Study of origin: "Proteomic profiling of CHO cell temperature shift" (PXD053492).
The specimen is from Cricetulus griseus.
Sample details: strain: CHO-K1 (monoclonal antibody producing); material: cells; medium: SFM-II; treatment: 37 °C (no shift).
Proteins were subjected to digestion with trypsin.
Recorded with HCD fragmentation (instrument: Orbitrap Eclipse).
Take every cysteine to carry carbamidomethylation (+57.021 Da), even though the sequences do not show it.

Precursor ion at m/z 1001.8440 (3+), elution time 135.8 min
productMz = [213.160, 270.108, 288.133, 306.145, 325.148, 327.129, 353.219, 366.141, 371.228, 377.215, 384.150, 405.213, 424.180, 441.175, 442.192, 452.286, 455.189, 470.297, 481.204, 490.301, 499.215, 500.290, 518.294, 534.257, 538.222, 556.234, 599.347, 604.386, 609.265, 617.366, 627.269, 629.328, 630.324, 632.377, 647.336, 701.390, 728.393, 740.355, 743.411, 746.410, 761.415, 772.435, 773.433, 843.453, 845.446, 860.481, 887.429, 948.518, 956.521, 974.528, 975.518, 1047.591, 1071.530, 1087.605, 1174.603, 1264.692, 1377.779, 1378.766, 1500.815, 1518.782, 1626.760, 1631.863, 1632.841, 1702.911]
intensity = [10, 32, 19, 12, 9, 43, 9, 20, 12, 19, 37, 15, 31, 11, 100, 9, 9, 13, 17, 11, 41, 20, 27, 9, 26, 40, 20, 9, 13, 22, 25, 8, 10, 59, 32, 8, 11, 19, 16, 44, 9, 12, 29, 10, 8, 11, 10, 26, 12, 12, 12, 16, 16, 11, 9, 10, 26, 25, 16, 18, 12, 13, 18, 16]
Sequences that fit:
  FSAVLVEPPPLNLPSASLSSQELAGGPGDGP [very likely]
Formula: C134H211N33O45; Calculated mass: 3002.5237 Da; Precursor error: -4.5 ppm; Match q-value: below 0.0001; Stretches of unproven order: F1-A3, P9-N12, P14-E22, P27-P31
Fragment ions:
442.192 y5
632.377 PPPLNL internal
746.410 b7
327.129 y4-18
499.215 y6
556.234 y7
270.108 y3-18
424.180 y5-18
518.294 b5
538.222 y7-18
1377.779 b13
627.269 y8
617.366 b6
500.290 b5-18
599.347 b6-18
288.133 b3-18
377.215 a4
740.355 y9
481.204 y6-18
1702.911 b17-17
405.213 b4
609.265 y8-18
371.228 SAVL internal
306.145 b3
1626.760 y18
490.301 a5
728.393 b7-18
1264.692 b12
213.160 VL internal
843.453 b8